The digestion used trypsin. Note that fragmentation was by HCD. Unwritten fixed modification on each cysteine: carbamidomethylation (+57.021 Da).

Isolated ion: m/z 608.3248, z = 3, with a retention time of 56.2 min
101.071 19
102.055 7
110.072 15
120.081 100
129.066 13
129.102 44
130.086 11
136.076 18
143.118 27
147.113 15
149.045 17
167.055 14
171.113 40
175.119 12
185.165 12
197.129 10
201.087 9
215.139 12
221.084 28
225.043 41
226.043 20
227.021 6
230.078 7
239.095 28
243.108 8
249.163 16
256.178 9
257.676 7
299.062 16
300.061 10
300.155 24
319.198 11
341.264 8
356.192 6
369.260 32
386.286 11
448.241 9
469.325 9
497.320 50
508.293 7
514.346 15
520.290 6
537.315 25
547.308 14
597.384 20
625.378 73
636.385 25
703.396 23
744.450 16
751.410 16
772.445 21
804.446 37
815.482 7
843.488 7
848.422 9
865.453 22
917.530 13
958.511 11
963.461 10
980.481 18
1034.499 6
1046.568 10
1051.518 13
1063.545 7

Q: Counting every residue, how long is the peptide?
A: 15 residues in total.

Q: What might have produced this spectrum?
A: RVLQQFADNDVSRFK, 99%

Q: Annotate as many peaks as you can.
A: b2-NH3^2 = 120.081, b5 = 625.378, b4 = 497.320, y1-H2O = 129.102, b3 = 369.260, y5 = 636.385, y4 = 537.315, y7 = 865.453, b6 = 772.445, a5 = 597.384, immonium Q = 101.071, y8 = 980.481, a6 = 744.450, b4^2 = 249.163, y6 = 751.410, y1 = 147.113, y9 = 1051.518, b8 = 958.511, y1-NH3 = 130.086, y8-NH3 = 963.461, a4 = 469.325, y7-NH3 = 848.422, b2 = 256.178, a3 = 341.264, int(DN) = 230.078, b7 = 843.488, y9-NH3 = 1034.499, y4-NH3 = 520.290

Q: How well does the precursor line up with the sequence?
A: Error in ppm: +2.2 (calculated m/z 608.3235).

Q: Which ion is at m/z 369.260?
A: The signal at m/z 369.260 corresponds to b3, namely the first 3 residues (RVL), charge 1+.

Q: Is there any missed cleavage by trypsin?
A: The peptide has 2, after R1 and R13.

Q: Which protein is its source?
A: Peroxisomal multifunctional enzyme type 2 (HSD17B4, P51659), residues 543 to 557.